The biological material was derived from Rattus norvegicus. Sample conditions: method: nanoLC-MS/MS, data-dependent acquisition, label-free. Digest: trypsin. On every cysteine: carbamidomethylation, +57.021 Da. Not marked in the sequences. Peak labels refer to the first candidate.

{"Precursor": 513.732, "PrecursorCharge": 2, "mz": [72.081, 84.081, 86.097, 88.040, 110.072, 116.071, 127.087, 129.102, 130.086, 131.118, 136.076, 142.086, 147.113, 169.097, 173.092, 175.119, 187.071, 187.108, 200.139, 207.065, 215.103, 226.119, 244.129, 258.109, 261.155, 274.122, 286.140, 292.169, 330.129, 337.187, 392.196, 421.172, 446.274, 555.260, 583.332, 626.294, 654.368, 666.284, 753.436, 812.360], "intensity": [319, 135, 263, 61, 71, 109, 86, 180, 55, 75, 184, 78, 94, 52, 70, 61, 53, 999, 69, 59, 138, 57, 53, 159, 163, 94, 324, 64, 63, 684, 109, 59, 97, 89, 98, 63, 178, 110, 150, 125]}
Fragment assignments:
72.081  imm(V)
84.081  imm(K-NH3)
88.040  a1
129.102  y1-H2O
130.086  y1-NH3
136.076  imm(Y)
147.113  y1
187.071  internal-DA
187.108  a2
215.103  b2
244.129  y2-NH3
258.109  internal-DAA
261.155  y2
286.140  internal-VDA
330.129  b3
392.196  y3
421.172  internal-DAAY
555.260  y4
626.294  y5
812.360  y7
Best candidate: DVDAAYMNK
Assignment confidence: fairly high, 95%
PTMs: none
Elemental formula: C43H67N11O16S
Share of listed intensity explained: 58%
Precursor neutral mass: 1025.449 Da